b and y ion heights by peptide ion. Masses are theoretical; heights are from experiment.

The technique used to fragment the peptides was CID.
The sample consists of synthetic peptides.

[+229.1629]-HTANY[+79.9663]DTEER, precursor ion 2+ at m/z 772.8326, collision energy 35
304.162;390 "y(2)"
367.229;190 "b(1)"
433.204;30 "y(3)"
448.697;20 "b(5)^2"
468.277;120 "b(2)"
506.210;20 "b(6)^2"
534.252;959 "y(4)"
539.314;140 "b(3)"
589.722;60 "y(9)^2"
621.255;50 "b(8)^2"
649.279;70 "y(5)"
653.357;90 "b(4)"
685.777;150 "b(9)^2"
892.308;60 "y(6)"
896.386;60 "b(5)"
1006.351;120 "y(7)"
1011.413;999 "b(6)"
1077.388;310 "y(8)"
1112.461;10 "b(7)"
1178.436;310 "y(9)"
1241.504;260 "b(8)"
1370.546;260 "b(9)"

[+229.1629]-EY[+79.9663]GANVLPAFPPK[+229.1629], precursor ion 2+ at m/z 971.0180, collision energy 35
359.213;30 "b(1)"
376.276;380 "y(1)"
473.328;120 "y(2)"
499.815;20 "y(7)^2"
570.381;869 "y(3)"
602.242;30 "b(2)"
606.371;10 "y(9)^2"
659.264;30 "b(3)"
670.400;10 "y(11)^2"
717.450;220 "y(4)"
730.301;50 "b(4)"
788.487;40 "y(5)"
791.915;10 "y(12)^2"
844.344;100 "b(5)"
885.540;879 "y(6)"
943.412;410 "b(6)"
998.624;140 "y(7)"
1056.496;999 "b(7)"
1097.692;40 "y(8)"
1153.549;30 "b(8)"
1211.735;30 "y(9)"
1224.586;170 "b(9)"
1282.772;10 "y(10)"
1339.794;20 "y(11)"
1371.655;699 "b(10)"
1468.708;30 "b(11)"
1565.760;30 "b(12)"
1582.823;20 "y(12)"

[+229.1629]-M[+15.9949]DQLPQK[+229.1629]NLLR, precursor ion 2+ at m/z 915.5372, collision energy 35
492.233;230 "b(2)"
620.291;154 "b(3)"
669.925;999 "y(9)^2"
727.438;154 "y(10)^2"
733.375;230 "b(4)"
828.481;154 "b(10)^2"
872.588;77 "y(5)"
1097.699;615 "y(7)"
1210.783;77 "y(8)"
1338.842;692 "y(9)"
1453.869;154 "y(10)"
1655.955;154 "b(10)"

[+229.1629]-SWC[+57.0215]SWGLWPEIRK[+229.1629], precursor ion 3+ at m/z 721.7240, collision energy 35
266.692;43 "y(2)^2"
317.202;203 "b(1)"
323.234;825 "y(3)^2"
376.276;999 "y(1)"
387.755;43 "y(4)^2"
436.282;521 "y(5)^2"
503.282;174 "b(2)"
529.321;434 "y(6)^2"
532.377;116 "y(2)"
585.863;188 "y(7)^2"
614.374;579 "y(8)^2"
645.461;290 "y(3)"
663.312;275 "b(3)"
707.414;608 "y(9)^2"
750.344;232 "b(4)"
750.930;521 "y(10)^2"
774.503;159 "y(4)"
830.945;767 "y(11)^2"
871.556;941 "y(5)"
894.448;492 "b(12)^2"
923.985;869 "y(12)^2"
936.424;159 "b(5)"
993.445;695 "b(6)"
1057.636;246 "y(6)"
1106.529;811 "b(7)"
1170.720;58 "y(7)"
1227.741;159 "y(8)"
1292.608;362 "b(8)"
1413.820;29 "y(9)"
1500.852;43 "y(10)"
1518.704;261 "b(10)"

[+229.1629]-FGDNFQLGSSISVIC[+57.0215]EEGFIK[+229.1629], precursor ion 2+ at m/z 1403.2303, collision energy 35
489.360;145 "y(2)"
549.287;618 "b(3)"
636.428;26 "y(3)"
663.330;302 "b(4)"
693.450;394 "y(4)"
762.421;13 "y(11)^2"
810.398;210 "b(5)"
822.492;263 "y(5)"
934.505;79 "y(15)^2"
938.457;999 "b(6)"
951.535;145 "y(6)"
998.535;26 "y(16)^2"
1051.541;710 "b(7)"
1072.069;26 "y(17)^2"
1108.562;237 "b(8)"
1111.566;749 "y(7)"
1129.090;79 "y(18)^2"
1195.594;302 "b(9)"
1215.115;118 "y(20)^2"
1224.650;683 "y(8)"
1282.627;263 "b(10)"
1323.718;263 "y(9)"
1395.711;39 "b(11)"
1410.750;368 "y(10)"
1482.743;394 "b(12)"
1523.834;223 "y(11)"
1581.811;394 "b(13)"
1610.866;250 "y(12)"
1694.895;473 "b(14)"
1697.898;276 "y(13)"
1754.920;841 "y(14)"
1854.926;223 "b(15)"
1868.004;263 "y(15)"
1983.968;171 "b(16)"
1996.062;79 "y(16)"

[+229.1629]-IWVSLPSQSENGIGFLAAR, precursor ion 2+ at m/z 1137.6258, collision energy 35
343.254;70 "b(1)"
529.334;190 "b(2)"
628.402;220 "b(3)"
634.367;50 "y(6)"
715.434;320 "b(4)"
723.870;10 "y(14)^2"
747.451;10 "y(7)"
804.473;40 "y(8)"
828.518;250 "b(5)"
918.516;100 "y(9)"
925.571;10 "b(6)"
1012.603;10 "b(7)"
1047.558;30 "y(10)"
1227.693;10 "b(9)"
1262.649;20 "y(12)"
1349.681;40 "y(13)"
1356.736;30 "b(10)"
1446.734;999 "y(14)"
1470.779;20 "b(11)"
1527.800;10 "b(12)"
1559.818;110 "y(15)"
1640.885;30 "b(13)"
1646.850;290 "y(16)"
1745.918;100 "y(17)"
1931.997;130 "y(18)"

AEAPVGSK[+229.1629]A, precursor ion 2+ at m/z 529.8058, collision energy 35
201.087;40 "b(2)"
272.124;60 "b(3)"
345.721;20 "y(5)^2"
369.177;30 "b(4)"
394.247;999 "y(6)^2"
429.766;390 "y(7)^2"
447.313;60 "y(2)"
468.245;120 "b(5)"
485.282;729 "b(8)^2"
494.287;190 "y(8)^2"
525.267;10 "b(6)"
534.345;10 "y(3)"
591.366;160 "y(4)"
612.299;30 "b(7)"
690.435;20 "y(5)"
787.488;130 "y(6)"
858.525;30 "y(7)"

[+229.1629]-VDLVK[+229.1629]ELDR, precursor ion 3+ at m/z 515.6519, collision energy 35
175.119;110 "y(1)"
329.239;30 "b(1)"
403.230;70 "y(3)"
444.266;190 "b(2)"
445.269;70 "y(5)^2"
494.803;30 "y(6)^2"
507.342;40 "b(5)^2"
551.345;340 "y(7)^2"
557.350;50 "b(3)"
571.863;300 "b(6)^2"
608.859;60 "y(8)^2"
628.405;90 "b(7)^2"
656.418;20 "b(4)"
685.918;999 "b(8)^2"
1216.710;20 "y(8)"